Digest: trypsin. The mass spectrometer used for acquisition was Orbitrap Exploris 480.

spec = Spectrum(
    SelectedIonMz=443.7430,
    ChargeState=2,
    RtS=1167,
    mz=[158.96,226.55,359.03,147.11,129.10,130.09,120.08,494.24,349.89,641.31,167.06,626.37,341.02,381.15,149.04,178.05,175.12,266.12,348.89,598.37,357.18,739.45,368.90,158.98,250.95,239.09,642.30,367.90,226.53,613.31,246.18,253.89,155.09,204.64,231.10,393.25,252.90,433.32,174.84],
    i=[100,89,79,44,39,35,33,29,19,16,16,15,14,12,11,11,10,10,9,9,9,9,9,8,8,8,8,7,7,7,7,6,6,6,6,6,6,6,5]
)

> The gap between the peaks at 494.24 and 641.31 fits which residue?
The residue mass of phenylalanine (F) is 147.07, which matches the gap of 147.07.

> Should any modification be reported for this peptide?
No.

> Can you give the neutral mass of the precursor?
Neutral mass: 885.471 Da; formula: (m/z − 1.00728) × 2.

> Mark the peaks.
147.11: y1
246.18: y2
393.25: y3
266.12: b2
381.15: b3
494.24: b4
641.31: b5
129.10: y1-H2O
130.09: y1-NH3
613.31: a5
120.08: Imm-F

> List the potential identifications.
HQDIFVK (confidence 98%)